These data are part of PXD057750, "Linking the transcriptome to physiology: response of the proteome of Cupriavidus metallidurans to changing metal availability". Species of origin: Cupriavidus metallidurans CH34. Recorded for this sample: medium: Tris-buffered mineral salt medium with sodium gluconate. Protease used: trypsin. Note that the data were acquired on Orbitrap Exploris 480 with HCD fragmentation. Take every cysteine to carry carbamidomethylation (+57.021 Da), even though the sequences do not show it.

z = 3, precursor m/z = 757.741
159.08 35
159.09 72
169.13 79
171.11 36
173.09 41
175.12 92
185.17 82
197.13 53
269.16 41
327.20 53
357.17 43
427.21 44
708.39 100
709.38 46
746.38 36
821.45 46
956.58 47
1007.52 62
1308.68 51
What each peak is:
* 175.12 = y1 +R
* 708.39 = y5
* 821.45 = y6 +I
* 1007.52 = y8 +DA
* 1308.68 = y11 +SDV
* 427.21 = b4
* 169.13 = int PV-CO
* 197.13 = int PV
* 159.09 = immonium W
ID: [Gln->pyro-Glu]-QTTLPVLNLSDVDAIYAWIR 0.90
Chemical formula: C105H163N25O31 | Calculated mass: 2270.1947 Da | Explained intensity: 57% | Bond coverage: 6 of 19 | Protein match: Molybdopterin-guanine dinucleotide biosynthesis protein B (mobB, Q1LRF8) | Residues: 145-164 | Species: Cupriavidus metallidurans | Precursor neutral mass: 2270.201 Da | Residues the ladder does not order: Q1-L4, P5-L9, S10-V12, D13-A14, Y16-I19